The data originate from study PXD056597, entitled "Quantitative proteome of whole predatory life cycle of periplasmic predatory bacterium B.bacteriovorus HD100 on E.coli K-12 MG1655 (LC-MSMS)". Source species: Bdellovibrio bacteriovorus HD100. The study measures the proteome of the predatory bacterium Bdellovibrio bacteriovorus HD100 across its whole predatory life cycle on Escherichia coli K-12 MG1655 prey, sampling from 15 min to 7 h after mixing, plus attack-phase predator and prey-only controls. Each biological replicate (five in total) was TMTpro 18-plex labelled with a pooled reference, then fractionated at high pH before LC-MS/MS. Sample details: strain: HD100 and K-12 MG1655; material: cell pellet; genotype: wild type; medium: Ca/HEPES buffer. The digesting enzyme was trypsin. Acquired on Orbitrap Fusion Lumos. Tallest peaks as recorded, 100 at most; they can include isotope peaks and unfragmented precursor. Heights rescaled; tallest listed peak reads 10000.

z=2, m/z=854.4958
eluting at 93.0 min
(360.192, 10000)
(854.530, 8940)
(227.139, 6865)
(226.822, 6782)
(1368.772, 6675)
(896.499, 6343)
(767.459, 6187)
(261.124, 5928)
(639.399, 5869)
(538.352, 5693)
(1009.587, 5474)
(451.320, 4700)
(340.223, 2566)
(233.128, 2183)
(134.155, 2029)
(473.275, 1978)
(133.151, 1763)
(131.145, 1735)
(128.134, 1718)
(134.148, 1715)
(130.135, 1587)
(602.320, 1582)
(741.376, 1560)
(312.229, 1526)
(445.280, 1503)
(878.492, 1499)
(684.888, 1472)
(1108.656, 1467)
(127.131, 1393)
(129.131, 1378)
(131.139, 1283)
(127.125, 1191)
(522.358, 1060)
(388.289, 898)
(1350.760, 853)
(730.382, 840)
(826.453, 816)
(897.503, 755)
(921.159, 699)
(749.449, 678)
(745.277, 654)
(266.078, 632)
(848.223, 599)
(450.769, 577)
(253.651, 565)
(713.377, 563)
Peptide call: [+42.0106]-ALIPYVIEQTSK[+304.2071] (confidence 0.99)
Modified residues: acetylation on the N-terminus and a TMTpro tag on K12
Molecular formula: C73[13C]7H131N15[15N]2O23
Calculated mass: 1706.9779 Da
Precursor error: -0.5 ppm
Share of listed intensity explained: 79%
Backbone bonds with an ion: 9 of 11
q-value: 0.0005
Source protein: ATP-dependent Clp protease proteolytic subunit (clpP, Q6MH11)
Precursor neutral mass: 1706.977 Da
Peak identities:
  127.13 reporter
  127.13 reporter
  128.13 reporter
  129.13 reporter
  130.14 reporter
  131.14 reporter
  131.15 reporter
  133.15 reporter
  134.15 reporter
  134.16 reporter
  227.14 b2
  233.13 internal PY-CO
  261.12 internal PY
  312.23 a3
  340.22 b3
  360.19 internal PYV
  451.32 y1
  473.28 internal IPYV
  538.35 y2
  602.32 internal PYVIE
  639.40 y3
  684.89 y9^2+
  730.38 internal PYVIEQ
  749.45 y4-H2O
  767.46 y4
  878.49 y5-H2O
  896.50 y5
  897.50 y5 isotope
  1009.59 y6
  1108.66 y7
  1350.76 y9-H2O
  1368.77 y9